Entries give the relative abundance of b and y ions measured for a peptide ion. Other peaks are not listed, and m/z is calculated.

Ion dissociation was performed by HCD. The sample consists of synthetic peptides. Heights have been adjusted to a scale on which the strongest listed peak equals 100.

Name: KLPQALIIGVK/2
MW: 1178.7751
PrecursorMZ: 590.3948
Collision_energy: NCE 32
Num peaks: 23
147.113 8 y1
242.186 11 b2
246.181 2 y2
303.203 7 y3
416.287 9 y4
421.279 1 y8^2
439.297 1 b8^2
467.808 1 b9^2
469.805 100 y9^2
517.342 1 b10^2
526.347 8 y10^2
529.371 5 y5
538.335 1 b5
642.455 6 y6
651.419 1 b6
713.492 23 y7
764.503 3 b7
841.551 11 y8
877.587 1 b8
934.608 3 b9
938.603 74 y9
1033.677 1 b10
1051.687 6 y10

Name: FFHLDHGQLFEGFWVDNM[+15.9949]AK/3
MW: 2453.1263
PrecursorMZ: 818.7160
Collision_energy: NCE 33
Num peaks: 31
147.113 8 y1
218.150 4 y2
295.144 4 b2
330.661 4 b5^2
365.185 4 y3
427.701 5 b7^2
432.203 22 b3
440.205 3 y7^2
479.228 22 y4
491.730 100 b8^2
545.287 4 b4
548.272 44 b9^2
594.255 39 y5
621.806 11 b10^2
660.314 13 b5
686.328 12 b11^2
693.324 44 y6
714.838 21 b12^2
788.373 5 b13^2
797.373 13 b6
854.394 15 b7
879.403 37 y7
881.412 4 b14^2
982.453 33 b8
1026.471 4 y8
1083.493 23 y9
1095.537 26 b9
1212.535 12 y10
1242.605 5 b10
1371.648 5 b11
1428.670 4 b12

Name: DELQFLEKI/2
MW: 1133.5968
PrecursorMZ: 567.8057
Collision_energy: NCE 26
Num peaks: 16
132.102 10 y1
245.077 100 b2
260.197 36 y2
358.161 27 b3
389.239 21 y3
445.771 16 y7^2
486.219 15 b4
502.258 2 b8^2
502.324 20 y4
633.288 18 b5
649.392 58 y5
746.372 12 b6
777.451 55 y6
875.415 16 b7
890.535 60 y7
1003.509 3 b8

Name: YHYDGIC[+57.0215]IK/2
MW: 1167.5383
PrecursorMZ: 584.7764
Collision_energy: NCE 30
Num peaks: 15
147.113 16 y1
260.197 8 y2
301.130 100 b2
420.228 14 y3
464.193 14 b3
503.245 79 y8^2
579.220 3 b4
590.333 21 y5
636.241 3 b5
705.360 24 y6
749.325 9 b6
868.423 99 y7
909.356 8 b7
1005.482 3 y8
1022.440 4 b8

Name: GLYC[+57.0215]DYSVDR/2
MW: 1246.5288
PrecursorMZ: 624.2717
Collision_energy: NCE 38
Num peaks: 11
171.113 13 b2
175.119 65 y1
290.146 11 y2
334.176 5 b3
389.214 11 y3
457.687 3 y7^2
476.246 38 y4
639.310 100 y5
754.337 79 y6
914.367 93 y7
1077.431 36 y8

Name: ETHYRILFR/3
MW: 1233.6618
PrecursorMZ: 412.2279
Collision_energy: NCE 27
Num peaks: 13
175.119 6 y1
231.098 1 b2
322.187 8 y2
344.164 1 b5^2
352.732 20 y5^2
368.156 1 b3
434.264 100 y6^2
435.271 20 y3
457.248 1 b7^2
502.793 64 y7^2
530.782 1 b8^2
548.355 8 y4
553.317 21 y8^2

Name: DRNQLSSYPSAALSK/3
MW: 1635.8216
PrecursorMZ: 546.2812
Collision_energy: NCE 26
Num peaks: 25
147.113 5 y1
234.145 5 y2
257.622 6 b4^2
272.135 1 b2
314.164 9 b5^2
337.198 67 y7^2
347.229 4 y3
357.680 8 b6^2
386.178 2 b3
401.196 2 b7^2
418.266 3 y4
418.729 7 y8^2
482.728 1 b8^2
489.303 5 y5
505.761 1 y10^2
514.237 28 b4
576.335 14 y6
627.321 14 b5
673.388 100 y7
714.353 8 b6
801.385 24 b7
836.451 4 y8
923.483 7 y9
964.448 11 b8
1010.515 5 y10